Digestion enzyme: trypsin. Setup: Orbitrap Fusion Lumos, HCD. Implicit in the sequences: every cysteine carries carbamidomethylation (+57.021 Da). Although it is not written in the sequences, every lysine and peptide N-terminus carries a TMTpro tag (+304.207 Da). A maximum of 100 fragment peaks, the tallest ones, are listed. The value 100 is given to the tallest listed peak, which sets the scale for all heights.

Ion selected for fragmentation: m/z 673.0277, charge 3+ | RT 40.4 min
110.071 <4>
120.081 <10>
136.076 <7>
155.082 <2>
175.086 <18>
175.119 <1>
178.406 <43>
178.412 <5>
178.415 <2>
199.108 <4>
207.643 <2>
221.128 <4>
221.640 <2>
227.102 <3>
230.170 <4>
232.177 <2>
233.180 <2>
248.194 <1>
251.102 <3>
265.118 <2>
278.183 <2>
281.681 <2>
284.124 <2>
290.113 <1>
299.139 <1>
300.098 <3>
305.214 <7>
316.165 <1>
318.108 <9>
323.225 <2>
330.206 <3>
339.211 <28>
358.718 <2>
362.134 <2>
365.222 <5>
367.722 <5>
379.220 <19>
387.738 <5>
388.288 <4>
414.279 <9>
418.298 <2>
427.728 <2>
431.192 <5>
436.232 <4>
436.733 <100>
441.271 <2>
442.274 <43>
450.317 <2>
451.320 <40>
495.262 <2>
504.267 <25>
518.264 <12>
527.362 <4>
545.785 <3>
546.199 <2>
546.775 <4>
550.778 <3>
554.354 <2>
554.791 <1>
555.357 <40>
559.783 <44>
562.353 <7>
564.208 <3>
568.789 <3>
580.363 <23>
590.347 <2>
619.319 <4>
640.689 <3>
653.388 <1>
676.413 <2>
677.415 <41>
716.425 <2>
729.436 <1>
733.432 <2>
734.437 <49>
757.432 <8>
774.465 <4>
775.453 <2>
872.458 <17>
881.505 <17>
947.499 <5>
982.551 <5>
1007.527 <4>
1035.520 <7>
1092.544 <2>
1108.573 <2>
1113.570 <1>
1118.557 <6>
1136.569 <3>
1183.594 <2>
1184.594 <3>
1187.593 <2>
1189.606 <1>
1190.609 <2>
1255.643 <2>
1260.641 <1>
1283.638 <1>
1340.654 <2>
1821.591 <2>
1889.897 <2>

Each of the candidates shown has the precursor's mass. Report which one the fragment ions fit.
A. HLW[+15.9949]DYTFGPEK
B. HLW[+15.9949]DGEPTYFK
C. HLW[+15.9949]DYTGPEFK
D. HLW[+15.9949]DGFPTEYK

Option: A; peptide: HLW[+15.9949]DYTFGPEK. Matching the b and y ions to the spectrum gives 23 for A, 10 for B, 16 for C and 10 for D.

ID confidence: 90%
Matched peaks:
| m/z | ion |
|---|---|
| 436.733 | b(4)²⁺ |
| 734.437 | y(4) |
| 559.783 | b(6)-H2O²⁺ |
| 442.274 | b(1) |
| 677.415 | y(3) |
| 555.357 | b(2) |
| 451.320 | y(1) |
| 339.211 | y(3)²⁺ |
| 580.363 | y(2) |
| 379.220 | b(3)²⁺ |
| 872.458 | b(4) |
| 881.505 | y(5) |
| 518.264 | b(5)²⁺ |
| 120.081 | F immonium |
| 318.108 | W[+15.9949]D internal |
| 414.279 | a(1) |
| 757.432 | b(3) |
| 305.214 | whole tag |
| 562.353 | y(2)-H2O |
| 136.076 | Y immonium |
| 1035.520 | b(5) |
| 1118.557 | b(6)-H2O |
| 982.551 | y(6) |
| 367.722 | y(4)²⁺ |
| 431.192 | LW[+15.9949]D internal |
| 1007.527 | a(5) |
| 110.071 | H immonium |
| 527.362 | a(2) |
| 199.108 | PE-CO internal |
| 1136.569 | b(6) |
| 568.789 | b(6)²⁺ |
| 227.102 | PE internal |
| 330.206 | y(3)-H2O²⁺ |
| 716.425 | y(4)-H2O |
| 155.082 | GP internal |
| 284.124 | GPE internal |
| 278.183 | b(2)²⁺ |
| 358.718 | y(4)-H2O²⁺ |
| 1108.573 | a(6) |
| 1255.643 | a(7) |
| 427.728 | b(4)-H2O²⁺ |
| 1340.654 | b(8) |
| 221.640 | b(1)²⁺ |
| 265.118 | YT internal |
| 281.681 | y(2)-H2O²⁺ |
| 729.436 | a(3) |
| 316.165 | LW[+15.9949] internal |
| 290.113 | W[+15.9949]D-CO internal |
| 1260.641 | y(8) |
| 1283.638 | b(7) |